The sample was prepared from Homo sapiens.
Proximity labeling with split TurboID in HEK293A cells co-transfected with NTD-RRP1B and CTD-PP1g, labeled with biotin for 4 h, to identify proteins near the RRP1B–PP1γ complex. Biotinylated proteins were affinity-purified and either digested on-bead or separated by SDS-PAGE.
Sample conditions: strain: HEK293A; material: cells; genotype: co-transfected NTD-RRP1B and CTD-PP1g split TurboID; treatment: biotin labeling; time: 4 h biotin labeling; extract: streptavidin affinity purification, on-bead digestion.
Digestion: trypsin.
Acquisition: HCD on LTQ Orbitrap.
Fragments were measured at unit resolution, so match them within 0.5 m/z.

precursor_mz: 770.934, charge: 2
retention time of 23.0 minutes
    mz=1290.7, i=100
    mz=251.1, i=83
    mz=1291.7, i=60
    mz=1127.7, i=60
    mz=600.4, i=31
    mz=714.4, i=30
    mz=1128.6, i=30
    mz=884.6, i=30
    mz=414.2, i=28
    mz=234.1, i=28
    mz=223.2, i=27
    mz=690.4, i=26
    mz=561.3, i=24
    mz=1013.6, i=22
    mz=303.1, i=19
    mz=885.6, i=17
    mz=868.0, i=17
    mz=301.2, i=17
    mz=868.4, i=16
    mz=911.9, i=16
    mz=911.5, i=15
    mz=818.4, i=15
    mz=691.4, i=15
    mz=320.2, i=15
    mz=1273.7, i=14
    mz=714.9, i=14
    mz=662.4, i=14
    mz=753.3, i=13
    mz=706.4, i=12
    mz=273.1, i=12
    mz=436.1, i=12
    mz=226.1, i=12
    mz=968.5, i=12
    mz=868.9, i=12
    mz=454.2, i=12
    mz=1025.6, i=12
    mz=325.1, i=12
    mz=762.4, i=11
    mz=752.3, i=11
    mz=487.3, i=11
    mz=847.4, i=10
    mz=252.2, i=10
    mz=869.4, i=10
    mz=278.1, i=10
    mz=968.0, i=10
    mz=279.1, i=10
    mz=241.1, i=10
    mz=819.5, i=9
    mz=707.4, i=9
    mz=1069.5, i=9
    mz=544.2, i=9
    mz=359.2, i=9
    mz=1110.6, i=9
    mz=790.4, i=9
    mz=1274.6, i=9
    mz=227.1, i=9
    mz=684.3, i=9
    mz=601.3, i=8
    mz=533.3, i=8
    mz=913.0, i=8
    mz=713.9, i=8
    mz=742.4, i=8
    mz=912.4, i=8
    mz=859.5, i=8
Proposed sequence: LHYNEGLNIKLAR
Probability: 0.99
PTMs: none
Elemental formula: C69H113N21O19
Backbone bonds with an ion: 7 of 12
Neutral mass: 1539.853 Da
Residues the ladder does not order: L1-H2, G6-N8, L11-R13
Peak annotations:
- y3, 359.2
- y4, 487.3
- y5, 600.4
- y8, 884.6
- y9, 1013.6
- y10, 1127.7
- y11, 1290.7
- b2, 251.1
- b3, 414.2
- y10-NH3, 1110.6
- y11-NH3, 1273.7
- a2, 223.2
- y6 or b6, 714.4
- y5 isotope, 601.3
- y8 isotope, 885.6
- y10 isotope, 1128.6
- y11-NH3 isotope, 1274.6
- y11 isotope, 1291.7